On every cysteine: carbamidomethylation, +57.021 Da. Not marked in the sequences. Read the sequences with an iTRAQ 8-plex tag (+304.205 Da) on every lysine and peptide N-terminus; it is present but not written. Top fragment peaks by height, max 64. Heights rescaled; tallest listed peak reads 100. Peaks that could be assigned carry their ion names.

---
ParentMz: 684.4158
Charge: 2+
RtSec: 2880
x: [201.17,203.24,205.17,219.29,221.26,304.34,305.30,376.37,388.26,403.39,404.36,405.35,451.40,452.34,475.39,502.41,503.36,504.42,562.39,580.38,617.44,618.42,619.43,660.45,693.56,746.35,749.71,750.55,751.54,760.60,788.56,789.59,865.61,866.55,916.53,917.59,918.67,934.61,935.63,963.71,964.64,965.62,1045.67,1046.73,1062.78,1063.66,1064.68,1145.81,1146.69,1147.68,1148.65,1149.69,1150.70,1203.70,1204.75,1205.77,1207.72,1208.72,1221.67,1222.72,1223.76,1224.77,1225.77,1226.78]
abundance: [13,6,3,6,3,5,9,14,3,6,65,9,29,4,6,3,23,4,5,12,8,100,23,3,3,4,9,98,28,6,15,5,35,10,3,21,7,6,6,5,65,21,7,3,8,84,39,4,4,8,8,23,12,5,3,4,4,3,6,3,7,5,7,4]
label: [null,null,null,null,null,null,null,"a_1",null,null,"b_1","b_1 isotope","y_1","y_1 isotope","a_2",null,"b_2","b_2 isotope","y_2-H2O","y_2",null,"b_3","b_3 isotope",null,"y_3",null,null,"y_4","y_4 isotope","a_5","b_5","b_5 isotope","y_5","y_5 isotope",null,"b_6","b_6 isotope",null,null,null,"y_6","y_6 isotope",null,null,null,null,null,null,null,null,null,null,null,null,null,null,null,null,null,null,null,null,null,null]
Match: VVDGLEK
Probability correct: 0.90
Not ruled out: none close
Calculated monoisotopic mass: 1366.8281 Da
Mass error: -8.1 ppm
Explained intensity: 63%
Cleavages seen: 6 of 6
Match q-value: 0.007
Protein: Catechol O-methyltransferase (Comt, P22734)
Measured neutral mass: 1366.817 Da

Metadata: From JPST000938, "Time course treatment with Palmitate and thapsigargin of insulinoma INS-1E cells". Species sampled: Rattus rattus. Recorded for this sample: material: INS-1E insulinoma cells; strain: INS-1E. Digestion was done with trypsin. Fragmentation was carried out by CID, with LTQ Orbitrap Velos as the instrument. Fragment m/z values are accurate only to about 0.5.